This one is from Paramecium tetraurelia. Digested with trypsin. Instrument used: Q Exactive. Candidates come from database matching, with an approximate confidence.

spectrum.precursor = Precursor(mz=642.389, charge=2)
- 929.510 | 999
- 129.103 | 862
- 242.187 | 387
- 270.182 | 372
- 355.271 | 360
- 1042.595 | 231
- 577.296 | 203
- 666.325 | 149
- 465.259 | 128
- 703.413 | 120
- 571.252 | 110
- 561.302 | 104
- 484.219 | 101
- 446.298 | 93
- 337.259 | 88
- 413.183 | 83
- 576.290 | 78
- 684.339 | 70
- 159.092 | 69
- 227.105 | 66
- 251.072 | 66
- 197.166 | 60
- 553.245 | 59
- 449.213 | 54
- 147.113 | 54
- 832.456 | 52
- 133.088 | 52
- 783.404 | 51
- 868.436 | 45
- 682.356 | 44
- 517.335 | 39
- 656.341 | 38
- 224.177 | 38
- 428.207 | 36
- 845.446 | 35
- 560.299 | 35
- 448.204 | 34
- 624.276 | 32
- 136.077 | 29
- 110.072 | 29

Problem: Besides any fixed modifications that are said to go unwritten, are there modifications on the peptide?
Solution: None to report.

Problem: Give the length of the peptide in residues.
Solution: Residues: 11.

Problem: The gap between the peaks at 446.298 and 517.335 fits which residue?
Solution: Spacing 71.037 -> alanine (A), residue mass 71.037.

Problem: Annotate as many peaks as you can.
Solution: [(147.113, "y1 +K"), (446.298, "y4 +SIV"), (517.335, "y5 +A"), (703.413, "y6 +W"), (832.456, "y7 +E"), (929.510, "y8 +P"), (465.259, "y8(2+)"), (1042.595, "y9 +I"), (242.187, "b2 +IK"), (355.271, "b3 +I"), (129.103, "y1-18"), (224.177, "b2-18"), (337.259, "b3-18"), (227.105, "int(PE)"), (413.183, "int(PEW)"), (484.219, "int(PEWA)"), (571.252, "int(PEWAS)"), (684.339, "int(PEWASI)"), (159.092, "imm W")]

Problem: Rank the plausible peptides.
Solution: IKIPEWASIVK - near certain, 99%

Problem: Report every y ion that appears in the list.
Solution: y1, y4, y5, y6, y7, y8 and y9.

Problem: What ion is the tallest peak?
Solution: The annotation at m/z 929.510 is y8, which stands for the last 8 residues (PEWASIVK), charge 1+.

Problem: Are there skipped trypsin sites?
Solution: Missed sites: 1, after K2.